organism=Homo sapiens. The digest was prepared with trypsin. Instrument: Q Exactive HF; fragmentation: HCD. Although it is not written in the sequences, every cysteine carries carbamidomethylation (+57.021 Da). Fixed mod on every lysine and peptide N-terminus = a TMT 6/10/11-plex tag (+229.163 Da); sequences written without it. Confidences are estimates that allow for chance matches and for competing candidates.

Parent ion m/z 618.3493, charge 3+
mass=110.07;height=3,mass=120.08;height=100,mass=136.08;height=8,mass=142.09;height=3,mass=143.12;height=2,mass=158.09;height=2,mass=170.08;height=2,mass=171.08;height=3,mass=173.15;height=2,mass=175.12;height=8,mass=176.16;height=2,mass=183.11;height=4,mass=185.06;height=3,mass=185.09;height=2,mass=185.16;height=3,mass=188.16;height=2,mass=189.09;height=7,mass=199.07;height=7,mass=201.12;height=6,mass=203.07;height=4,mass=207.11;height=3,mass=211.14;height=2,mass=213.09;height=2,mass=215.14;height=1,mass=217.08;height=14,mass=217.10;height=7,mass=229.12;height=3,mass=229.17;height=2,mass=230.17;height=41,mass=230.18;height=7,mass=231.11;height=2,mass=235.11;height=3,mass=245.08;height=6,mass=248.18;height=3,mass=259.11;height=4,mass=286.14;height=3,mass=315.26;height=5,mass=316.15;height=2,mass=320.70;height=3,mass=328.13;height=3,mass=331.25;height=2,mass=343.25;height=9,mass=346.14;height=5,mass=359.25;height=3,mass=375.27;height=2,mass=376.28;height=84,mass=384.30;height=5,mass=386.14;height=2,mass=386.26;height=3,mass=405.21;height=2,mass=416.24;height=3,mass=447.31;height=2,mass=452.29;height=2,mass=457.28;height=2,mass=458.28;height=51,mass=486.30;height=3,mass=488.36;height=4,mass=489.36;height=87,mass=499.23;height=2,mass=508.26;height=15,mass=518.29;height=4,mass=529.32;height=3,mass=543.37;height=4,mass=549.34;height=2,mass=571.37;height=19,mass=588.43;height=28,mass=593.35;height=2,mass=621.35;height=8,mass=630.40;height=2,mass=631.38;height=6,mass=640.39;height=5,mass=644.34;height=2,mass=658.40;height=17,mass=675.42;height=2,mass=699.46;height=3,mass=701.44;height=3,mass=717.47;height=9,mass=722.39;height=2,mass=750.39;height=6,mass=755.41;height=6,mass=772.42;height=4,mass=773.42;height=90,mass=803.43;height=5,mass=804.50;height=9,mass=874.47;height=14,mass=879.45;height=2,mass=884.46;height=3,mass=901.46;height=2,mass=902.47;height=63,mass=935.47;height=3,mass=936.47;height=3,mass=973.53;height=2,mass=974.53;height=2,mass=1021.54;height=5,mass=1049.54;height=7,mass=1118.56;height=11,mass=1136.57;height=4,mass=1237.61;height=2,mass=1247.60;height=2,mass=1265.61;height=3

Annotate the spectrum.
m/z 120.08: immonium F
m/z 183.11: internal IS-H2O
m/z 185.06: internal SD-H2O
m/z 189.09: internal SE-CO
m/z 199.07: internal SE-H2O
m/z 201.12: internal IS
m/z 203.07: internal SD
m/z 207.11: internal FS-CO
m/z 217.08: internal SE
m/z 217.10: internal FS-H2O
m/z 229.12: internal DI
m/z 230.17: cleaved tag
m/z 235.11: internal FS
m/z 245.08: internal DE
m/z 315.26: a1
m/z 316.15: internal DIS
m/z 343.25: b1
m/z 359.25: y1-NH3
m/z 376.28: y1
m/z 458.28: b2
m/z 489.36: y2
m/z 543.37: a3
m/z 571.37: b3
m/z 588.43: y3
m/z 630.40: a4
m/z 640.39: b4-H2O
m/z 658.40: b4
m/z 699.46: y4-H2O
m/z 717.47: y4
m/z 755.41: b5-H2O
m/z 773.42: b5
m/z 804.50: y5
m/z 874.47: a6
m/z 884.46: b6-H2O
m/z 902.47: b6
m/z 1021.54: a7
m/z 1049.54: b7
m/z 1118.56: b8-H2O
m/z 1136.57: b8
m/z 1237.61: a9
m/z 1247.60: b9-H2O
m/z 1265.61: b9

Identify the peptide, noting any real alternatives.
  LDISDEFSEVIK (0.99)